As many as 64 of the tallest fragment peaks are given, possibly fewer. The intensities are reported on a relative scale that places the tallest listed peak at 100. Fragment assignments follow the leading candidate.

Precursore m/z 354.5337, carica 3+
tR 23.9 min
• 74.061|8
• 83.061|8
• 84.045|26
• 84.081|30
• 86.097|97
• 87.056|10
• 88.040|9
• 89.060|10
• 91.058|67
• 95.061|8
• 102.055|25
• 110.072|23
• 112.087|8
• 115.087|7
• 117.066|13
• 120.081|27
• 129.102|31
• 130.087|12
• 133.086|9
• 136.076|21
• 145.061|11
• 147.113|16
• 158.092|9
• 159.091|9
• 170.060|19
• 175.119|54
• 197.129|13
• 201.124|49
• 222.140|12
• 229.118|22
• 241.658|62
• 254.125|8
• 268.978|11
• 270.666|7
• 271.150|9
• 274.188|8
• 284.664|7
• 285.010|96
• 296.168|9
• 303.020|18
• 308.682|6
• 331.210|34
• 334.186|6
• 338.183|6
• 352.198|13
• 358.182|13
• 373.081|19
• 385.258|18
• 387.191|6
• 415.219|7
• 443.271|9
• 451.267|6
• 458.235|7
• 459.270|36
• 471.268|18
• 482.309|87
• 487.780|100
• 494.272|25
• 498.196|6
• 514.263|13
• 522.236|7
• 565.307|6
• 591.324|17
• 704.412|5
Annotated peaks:
86.097,Imm-L/I
112.087,Imm-R-NH3
117.066,a2
136.076,Imm-Y
145.061,b2
158.092,y1-NH3
175.119,y1
271.150,GGR internal
274.188,y2
284.664,b6++
296.168,y5++
331.210,y3
358.182,b4
443.271,a5
459.270,y8++
471.268,b5
487.780,y9++
494.272,y4
591.324,y5
704.412,y6
Possible identities:
1. SGGRLPYGVR	very high
Modified residues: none
Formula: C46H76N16O13
Monoisotopic mass: 1060.5778 Da
Precursor error: +1.4 ppm
Explained intensity: 37%
Cleavages seen: 8 of 9
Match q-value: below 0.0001
Measured neutral mass: 1060.579 Da
Order not shown by the fragments: G3-R4

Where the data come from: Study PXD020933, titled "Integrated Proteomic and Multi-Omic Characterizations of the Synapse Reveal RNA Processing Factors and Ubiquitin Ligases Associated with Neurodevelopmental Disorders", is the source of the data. The study covers Homo sapiens and Mus musculus. Recorded for this sample: strain: hiPSC-derived induced neurons; material: induced neurons; time: 3 weeks; extract: postsynaptic density fraction. Proteolytic enzyme: trypsin. Acquired on Q Exactive with HCD.